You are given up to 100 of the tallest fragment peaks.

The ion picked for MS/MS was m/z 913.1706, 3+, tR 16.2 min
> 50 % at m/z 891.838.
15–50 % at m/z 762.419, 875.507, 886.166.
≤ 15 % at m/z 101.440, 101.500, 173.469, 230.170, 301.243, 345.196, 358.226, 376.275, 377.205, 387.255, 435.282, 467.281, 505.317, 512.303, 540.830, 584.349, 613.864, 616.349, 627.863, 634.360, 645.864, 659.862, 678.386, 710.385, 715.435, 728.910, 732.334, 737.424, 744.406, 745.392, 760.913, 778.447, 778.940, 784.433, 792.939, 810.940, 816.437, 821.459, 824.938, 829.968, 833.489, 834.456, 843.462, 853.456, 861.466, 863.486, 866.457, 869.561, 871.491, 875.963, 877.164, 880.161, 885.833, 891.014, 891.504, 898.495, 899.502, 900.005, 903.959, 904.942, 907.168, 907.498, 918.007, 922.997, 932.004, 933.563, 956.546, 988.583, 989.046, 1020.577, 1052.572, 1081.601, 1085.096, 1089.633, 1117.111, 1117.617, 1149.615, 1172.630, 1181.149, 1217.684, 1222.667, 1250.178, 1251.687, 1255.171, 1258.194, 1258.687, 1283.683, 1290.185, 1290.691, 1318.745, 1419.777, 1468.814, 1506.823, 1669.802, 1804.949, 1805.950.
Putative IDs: {"[TMT6plex]-M[Oxidation]QAK[TMT6plex]PNSSTTQTLIQEEK[TMT6plex]": 0.99}
PTMs: a TMT 6/10/11-plex tag on the N-terminus, oxidation on M1, a TMT 6/10/11-plex tag on K4 and a TMT 6/10/11-plex tag on K18; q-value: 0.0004; Source protein: Sm protein B (CTHT_0072980, G0SHQ3); Residues: 56-73; Residues whose order the peaks leave open: Q2-A3, P5-S7
Ion assignments:
* 891.838 = precursor-CH4SO+++
* 762.419 = y4
* 875.507 = y5
* 230.170 = tag ion
* 634.360 = y3
* 988.583 = y6
* 376.275 = y1
* 1089.633 = y7
* 932.004 = b13++
* 505.317 = y2
* 907.498 = precursor-NH3+++
* 824.938 = b11++
* 467.281 = b4++
* 907.168 = precursor-H2O+++
* 745.392 = y4-NH3
* 744.406 = y4-H2O
* 869.561 = b4-CH4SO
* 1117.617 = b16++ iso1
* 1217.684 = y8
* 710.385 = b9++
* 1181.149 = y17++
* 922.997 = b13-H2O++
* 760.913 = b10++
* 866.457 = b12-H2O++
* 933.563 = b4
* 1052.572 = b15++
* 1081.601 = y15++
* 616.349 = b7++
* 1117.111 = b16++
* 659.862 = b8++
* 1805.950 = y14 iso1
* 512.303 = b3-CH4SO
* 1419.777 = b9
* 1172.630 = b17-H2O++
* 1804.949 = y14
* 377.205 = b1
* 1506.823 = y11
* 816.437 = b11-NH3++

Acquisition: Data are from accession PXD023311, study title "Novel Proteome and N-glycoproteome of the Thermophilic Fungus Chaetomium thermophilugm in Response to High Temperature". Sample: Thermochaetoides thermophila. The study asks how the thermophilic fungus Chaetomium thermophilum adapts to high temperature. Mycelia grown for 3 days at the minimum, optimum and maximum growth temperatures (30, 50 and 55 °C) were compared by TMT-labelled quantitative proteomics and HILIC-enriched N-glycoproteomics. Sample details: strain: CGMCC 3.17990; material: mycelium; medium: CCM medium; time: 3 days growth; temperature: 30, 50 and 55 °C mixed in one TMT set; fraction: 2. Protein digestion was performed with trypsin. Measured on Q Exactive Plus (HCD).